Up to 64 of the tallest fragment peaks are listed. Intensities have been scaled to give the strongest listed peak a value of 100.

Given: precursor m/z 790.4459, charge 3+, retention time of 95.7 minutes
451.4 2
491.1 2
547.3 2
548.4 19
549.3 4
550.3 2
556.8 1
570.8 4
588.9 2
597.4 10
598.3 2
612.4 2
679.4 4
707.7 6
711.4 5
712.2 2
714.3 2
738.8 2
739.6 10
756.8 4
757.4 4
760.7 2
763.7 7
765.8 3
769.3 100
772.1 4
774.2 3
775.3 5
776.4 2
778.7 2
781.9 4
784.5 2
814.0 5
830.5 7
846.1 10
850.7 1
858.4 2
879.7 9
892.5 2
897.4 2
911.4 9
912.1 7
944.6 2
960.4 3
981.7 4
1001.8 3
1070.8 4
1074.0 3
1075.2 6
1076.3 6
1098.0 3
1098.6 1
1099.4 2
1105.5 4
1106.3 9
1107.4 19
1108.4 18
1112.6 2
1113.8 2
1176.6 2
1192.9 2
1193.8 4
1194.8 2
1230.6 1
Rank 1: [TMTpro]-LK[TMTpro]MPDM[Oxidation]HVNMPK[TMTpro]
Estimated probability: 0.99
Modifications: a TMTpro tag on the N-terminus, a TMTpro tag on K2, oxidation on M6 and a TMTpro tag on K12
Elemental formula: C86[13C]21H180N20[15N]6O26S3
Calculated monoisotopic mass: 2368.3251 Da
Precursor error: -3.9 ppm
Explained intensity: 21%
Cleavages seen: 5 of 11
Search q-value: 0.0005
Species: Homo sapiens
Order not fixed by the main ion series: L1-M3, P4-D5, M6-H7, V8-N9, P11-K12
Assignments:
451.4 2 unknown
491.1 2 unknown
547.3 2 unknown
548.4 19 y(2)
549.3 4 y(2)+i
550.3 2 unknown
556.8 1 unknown
570.8 4 unknown
588.9 2 y(7)^2
597.4 10 b(5)^2
598.3 2 unknown
612.4 2 unknown
679.4 4 y(3)
707.7 6 unknown
711.4 5 unknown
712.2 2 unknown
714.3 2 unknown
738.8 2 unknown
739.6 10 b(7)^2
756.8 4 unknown
757.4 4 unknown
760.7 2 unknown
763.7 7 unknown
765.8 3 unknown
769.3 100 unknown
772.1 4 unknown
774.2 3 unknown
775.3 5 unknown
776.4 2 unknown
778.7 2 unknown
781.9 4 unknown
784.5 2 unknown
814.0 5 unknown
830.5 7 unknown
846.1 10 b(9)^2
850.7 1 unknown
858.4 2 unknown
879.7 9 unknown
892.5 2 y(5)
897.4 2 unknown
911.4 9 b(10)^2
912.1 7 unknown
944.6 2 unknown
960.4 3 unknown
981.7 4 b(3)
1001.8 3 unknown
1070.8 4 unknown
1074.0 3 unknown
1075.2 6 unknown
1076.3 6 unknown
1098.0 3 unknown
1098.6 1 unknown
1099.4 2 unknown
1105.5 4 unknown
1106.3 9 unknown
1107.4 19 unknown
1108.4 18 unknown
1112.6 2 unknown
1113.8 2 unknown
1176.6 2 unknown
1192.9 2 unknown
1193.8 4 b(5)
1194.8 2 b(5)+i
1230.6 1 unknown

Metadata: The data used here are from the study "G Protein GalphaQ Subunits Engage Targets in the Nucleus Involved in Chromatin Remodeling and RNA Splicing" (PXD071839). Source species: Homo sapiens. Biotin labeling (500 µM, 1 h), streptavidin pulldown, on-bead trypsin digestion, TMT10plex labeling, high-pH reversed-phase fractionation into 8 fractions; nano-LC C18 on Orbitrap Fusion with multinotch SPS-MS3; Proteome Discoverer 2.4. Recorded for this sample: strain: HEK293A; material: cells; extract: streptavidin pulldown of biotinylated proteins; multiplexed conditions: Galphaq(Q209L)-TurboID, Galphaq(wild type)-TurboID, TurboID-CaaX control. Enzyme used for proteolysis: trypsin. Instrument: Orbitrap Fusion; fragmentation: CID. MS2 resolution: low (0.5 m/z tolerance).